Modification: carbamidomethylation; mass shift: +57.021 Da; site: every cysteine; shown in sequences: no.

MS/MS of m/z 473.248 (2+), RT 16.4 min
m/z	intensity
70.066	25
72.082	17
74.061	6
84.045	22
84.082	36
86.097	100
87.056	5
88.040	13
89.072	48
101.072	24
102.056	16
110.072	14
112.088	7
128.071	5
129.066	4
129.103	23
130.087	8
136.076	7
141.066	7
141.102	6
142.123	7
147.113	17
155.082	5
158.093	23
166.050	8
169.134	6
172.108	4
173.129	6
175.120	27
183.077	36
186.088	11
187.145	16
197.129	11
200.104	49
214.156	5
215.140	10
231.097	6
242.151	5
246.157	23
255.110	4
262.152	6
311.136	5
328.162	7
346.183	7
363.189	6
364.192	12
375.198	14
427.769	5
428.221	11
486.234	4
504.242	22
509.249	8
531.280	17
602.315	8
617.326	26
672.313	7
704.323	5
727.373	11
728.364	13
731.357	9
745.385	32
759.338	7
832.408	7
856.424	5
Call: ITEAPASEK
P(correct): 95%
Modified residues: none
Elemental formula: C40H68N10O16
Share of listed intensity explained: 36%
Bonds covered: 6 of 8
From protein: High mobility group nucleosome-binding domain-containing protein 5 (HMGN5, P82970)
Taxon: Homo sapiens
Measured neutral mass: 944.481 Da
Residues whose order the peaks leave open: P5-A6, S7-E8
Fragment matches: 147.113 y_1, 363.189 y_3, 531.280 y_5, 602.315 y_6, 731.357 y_7, 832.408 y_8, 215.140 b_2, 129.103 y_1-H2O, 130.087 y_1-NH3, 197.129 b_2-H2O, 187.145 a_2, 70.066 Imm-P, 74.061 Imm-T, 84.045 Imm-E-H2O, 84.082 Imm-K-NH3, 86.097 Imm-L/I, 102.056 Imm-E
Likely co-fragmented peptide: AQQLEEAR/2 at m/z 472.74, with 175.120 y_1, 200.104 b_2, 246.157 y_2, 328.162 b_3, 375.198 y_3, 504.242 y_4, 617.326 y_5, 745.385 y_6

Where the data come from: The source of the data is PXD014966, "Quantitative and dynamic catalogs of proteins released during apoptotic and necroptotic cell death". Derived from Homo sapiens. Conditions of this sample: time: 7 h; method: label-free. Protein cleavage by trypsin. Fragmentation by HCD.